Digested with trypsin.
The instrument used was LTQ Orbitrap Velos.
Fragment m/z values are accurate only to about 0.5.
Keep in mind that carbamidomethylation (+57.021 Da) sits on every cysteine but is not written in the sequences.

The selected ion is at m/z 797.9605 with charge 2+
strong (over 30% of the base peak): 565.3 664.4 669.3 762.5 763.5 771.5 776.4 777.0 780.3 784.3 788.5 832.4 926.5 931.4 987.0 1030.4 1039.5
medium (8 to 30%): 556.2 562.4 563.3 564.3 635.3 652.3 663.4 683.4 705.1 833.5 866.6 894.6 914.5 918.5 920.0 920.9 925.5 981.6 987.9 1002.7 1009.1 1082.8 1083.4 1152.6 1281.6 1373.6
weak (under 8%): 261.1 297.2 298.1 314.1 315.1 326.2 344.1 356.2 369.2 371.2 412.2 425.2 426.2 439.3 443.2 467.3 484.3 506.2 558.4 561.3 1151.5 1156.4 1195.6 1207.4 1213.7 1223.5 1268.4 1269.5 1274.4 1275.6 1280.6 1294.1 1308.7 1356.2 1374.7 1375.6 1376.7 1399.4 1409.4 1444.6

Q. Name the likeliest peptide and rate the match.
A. GQQELLYVVPFVAK[Label:2H(4)]
Confidence in the match: 99%

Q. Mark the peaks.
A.
mz,ion
314.1,b3
425.2,b4-H2O
426.2,b4-NH3
443.2,b4
556.2,b5
565.3,y5
652.3,b6-NH3
664.4,y6
669.3,b6
763.5,y7
788.5,precursor-H2O++
832.4,b7
833.5,b7 M+1
914.5,b8-NH3
926.5,y8
931.4,b8
1030.4,b9
1039.5,y9
1152.6,y10
1281.6,y11
1373.6,b12
1374.7,b12 M+1
1444.6,b13

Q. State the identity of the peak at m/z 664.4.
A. What appears at m/z 664.4 is y6, namely the last 6 residues (VPFVAK), charge 1+.

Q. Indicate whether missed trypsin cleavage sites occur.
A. No site was missed.

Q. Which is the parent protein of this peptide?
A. CCR4-NOT transcription complex subunit 1 (CNOT1, A5YKK6), residues 1228 to 1241.